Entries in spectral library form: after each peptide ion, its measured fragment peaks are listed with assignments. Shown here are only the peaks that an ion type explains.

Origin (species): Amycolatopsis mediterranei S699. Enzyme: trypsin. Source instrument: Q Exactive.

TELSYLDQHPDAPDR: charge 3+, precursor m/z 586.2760
136.08=24 (imm Y)
175.12=28 (y1)
201.12=5 (int(LS))
203.10=100 (a2)
223.11=14 (int(SY-CO))
231.10=91 (b2)
251.10=11 (int(SY))
344.18=8 (b3)
346.18=4 (int(LSY-H2O))
364.19=4 (int(LSY))
387.20=12 (y3)
404.19=4 (y7 2+)
458.23=47 (y4)
459.71=9 (y8-NH3 2+)
525.73=7 (y9 2+)
573.26=9 (y5)
582.27=9 (y10 2+)
582.77=12 (y10 2+ isotope)
663.81=5 (y11 2+)
670.31=86 (y6)
707.32=13 (y12 2+)
807.37=15 (y7)
935.43=9 (y8)
1050.45=9 (y9)
1051.45=11 (y9 isotope)
Probability: 0.99